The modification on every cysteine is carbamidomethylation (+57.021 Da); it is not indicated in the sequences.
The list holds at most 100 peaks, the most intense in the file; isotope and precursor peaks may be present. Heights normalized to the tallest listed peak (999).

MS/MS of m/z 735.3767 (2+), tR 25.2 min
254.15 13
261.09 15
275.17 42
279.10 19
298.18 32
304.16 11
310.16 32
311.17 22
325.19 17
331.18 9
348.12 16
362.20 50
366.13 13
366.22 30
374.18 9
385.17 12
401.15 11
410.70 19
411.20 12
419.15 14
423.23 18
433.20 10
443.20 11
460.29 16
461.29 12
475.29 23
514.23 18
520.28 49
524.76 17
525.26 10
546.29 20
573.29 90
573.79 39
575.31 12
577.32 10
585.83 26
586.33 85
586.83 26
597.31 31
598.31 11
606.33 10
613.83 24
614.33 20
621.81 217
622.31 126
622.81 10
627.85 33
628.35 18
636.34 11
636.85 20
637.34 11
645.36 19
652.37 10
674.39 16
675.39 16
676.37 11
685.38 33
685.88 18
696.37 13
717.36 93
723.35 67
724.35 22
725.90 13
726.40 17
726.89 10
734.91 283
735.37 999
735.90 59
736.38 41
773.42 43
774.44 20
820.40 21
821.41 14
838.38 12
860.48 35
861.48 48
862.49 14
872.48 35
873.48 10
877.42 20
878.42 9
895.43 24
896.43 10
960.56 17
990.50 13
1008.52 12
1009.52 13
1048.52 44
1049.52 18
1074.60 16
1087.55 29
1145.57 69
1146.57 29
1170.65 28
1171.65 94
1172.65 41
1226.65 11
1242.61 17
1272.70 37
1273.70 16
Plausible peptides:
* VGAPPPLDPMEPIH, secure
Error: +0.3 ppm
Bonds covered: 6 of 13
Protein: Lipoyl synthase (lipA, Q1D4N0)
Location: 74-87
Peptide ends: one end was not made by the enzyme
Order not shown by the fragments: V1-A3, P6-L7, P9-E11, P12-H14
Assigned peaks: 366.22 = y(3); 723.35 = y(6); 838.38 = y(7); 1048.52 = y(9); 524.76 = y(9)^2+; 1145.57 = y(10); 573.29 = y(10)^2+; 1242.61 = y(11); 621.81 = y(11)^2+; 325.19 = b(4); 735.37 = precursor^2+; 423.23 = internal-PPLD; 520.28 = internal-PPPLD; 525.26 = y(9)^2+ isotope; 573.79 = y(10)^2+ isotope; 622.31 = y(11)^2+ isotope; 622.81 = y(11)^2+ 2nd isotope; 724.35 = y(6) isotope; 1049.52 = y(9) isotope; 1146.57 = y(10) isotope

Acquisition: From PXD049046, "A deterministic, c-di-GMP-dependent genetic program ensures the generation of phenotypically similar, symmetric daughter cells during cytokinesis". Species sampled: Myxococcus xanthus. The sample: material: cells; treatment: biotin 100 µM and cephalexin 35 µg/ml; time: 4 h; medium: 1% CTT liquid medium; extract: streptavidin enrichment of biotinylated proteins, on-bead tryptic digest. Cleavage enzyme: trypsin. The spectra come from Orbitrap Exploris 480, and fragmentation was by HCD.